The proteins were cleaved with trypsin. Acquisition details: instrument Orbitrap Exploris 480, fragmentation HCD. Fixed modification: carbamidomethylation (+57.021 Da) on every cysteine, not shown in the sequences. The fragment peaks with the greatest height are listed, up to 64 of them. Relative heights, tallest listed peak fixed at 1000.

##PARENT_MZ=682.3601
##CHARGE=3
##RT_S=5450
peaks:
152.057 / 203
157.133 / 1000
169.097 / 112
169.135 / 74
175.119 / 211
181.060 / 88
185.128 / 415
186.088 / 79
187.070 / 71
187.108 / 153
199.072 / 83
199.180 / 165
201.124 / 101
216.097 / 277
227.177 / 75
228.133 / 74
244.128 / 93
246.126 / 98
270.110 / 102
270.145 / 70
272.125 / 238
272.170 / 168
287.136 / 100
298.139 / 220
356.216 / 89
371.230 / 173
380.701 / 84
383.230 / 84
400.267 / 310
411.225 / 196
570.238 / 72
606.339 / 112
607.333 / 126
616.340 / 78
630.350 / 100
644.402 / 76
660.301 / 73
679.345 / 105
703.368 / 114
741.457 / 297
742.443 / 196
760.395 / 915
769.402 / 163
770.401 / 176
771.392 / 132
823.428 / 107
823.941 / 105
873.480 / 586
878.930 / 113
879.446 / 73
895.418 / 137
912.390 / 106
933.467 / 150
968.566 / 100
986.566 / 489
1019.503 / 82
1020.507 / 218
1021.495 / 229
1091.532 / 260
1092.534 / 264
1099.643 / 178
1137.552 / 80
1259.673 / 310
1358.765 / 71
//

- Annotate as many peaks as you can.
  157.13 a2, 175.12 y1, 185.13 b2, 187.07 int(AD), 199.18 int(IL-28), 201.12 int(LS), 216.10 int(SQ), 227.18 int(IL), 244.13 int(DK), 272.17 y2, 287.14 int(SQA), 371.23 int(LIGS), 380.70 y7(2+), 400.27 y3, 616.34 y5, 630.35 y11(2+), 703.37 y6, 760.40 y7, 823.43 y15(2+), 873.48 y8, 878.93 b17-17(2+), 968.57 y9-18, 986.57 y9, 1099.64 y10, 1259.67 y11, 1358.77 y12

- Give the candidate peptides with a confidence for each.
  ALSQADTVCILIGSTDKPR
Reliability: 0.99

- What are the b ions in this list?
  b2.

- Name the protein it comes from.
  Nicotinamide-nucleotide adenylyltransferase (Rmet_5104, Q1LD13), residues 31 to 49.

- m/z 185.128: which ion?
  Ion b2 is the peak at m/z 185.128: the first 2 residues (AL), charge 1+.

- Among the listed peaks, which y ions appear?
  y1, y2, y3, y5, y6, y7, y8, y9, y10, y11, y12 and y15.